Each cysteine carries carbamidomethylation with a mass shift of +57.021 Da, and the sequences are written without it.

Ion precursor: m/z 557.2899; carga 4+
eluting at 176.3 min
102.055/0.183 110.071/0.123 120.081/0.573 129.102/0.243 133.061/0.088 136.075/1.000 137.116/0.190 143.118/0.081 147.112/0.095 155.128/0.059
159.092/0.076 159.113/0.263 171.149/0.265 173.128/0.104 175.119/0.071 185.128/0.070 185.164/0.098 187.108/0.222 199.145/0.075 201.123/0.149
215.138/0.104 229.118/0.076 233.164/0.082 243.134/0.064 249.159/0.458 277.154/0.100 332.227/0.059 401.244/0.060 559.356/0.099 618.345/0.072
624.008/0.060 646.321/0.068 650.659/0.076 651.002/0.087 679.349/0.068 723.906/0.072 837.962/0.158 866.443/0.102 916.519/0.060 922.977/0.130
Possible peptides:
  YIDCDLNRIFDLENLGKK (0.90)
Mods: only the fixed ones | Matched intensity: 60% | Bonds covered: 8 of 17 | Taxon: Homo sapiens | Observed mass: 2225.130 Da
Peak labels:
immonium E	102.055
immonium F	120.081
y1-H2O	129.102
immonium Y	136.075
y1	147.112
internal-ID-CO	201.123
internal-LE-CO	215.138
internal-ID	229.118
internal-LE	243.134
a2	249.159
b2	277.154
y3	332.227
y7^2+	401.244
y5	559.356
y16^3+	650.659
y12^2+	723.906
y14^2+	837.962
y8	916.519

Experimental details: Sample from Homo sapiens. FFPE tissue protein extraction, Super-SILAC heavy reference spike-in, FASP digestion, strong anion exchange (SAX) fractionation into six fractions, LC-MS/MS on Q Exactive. Experimental condition: material: prostate tissue (FFPE radical prostatectomy); extract: whole cell protein extract, SAX fractionated; method: Super-SILAC spike-in reference, Q Exactive. The sample was digested using trypsin. MS/MS fragmentation: HCD.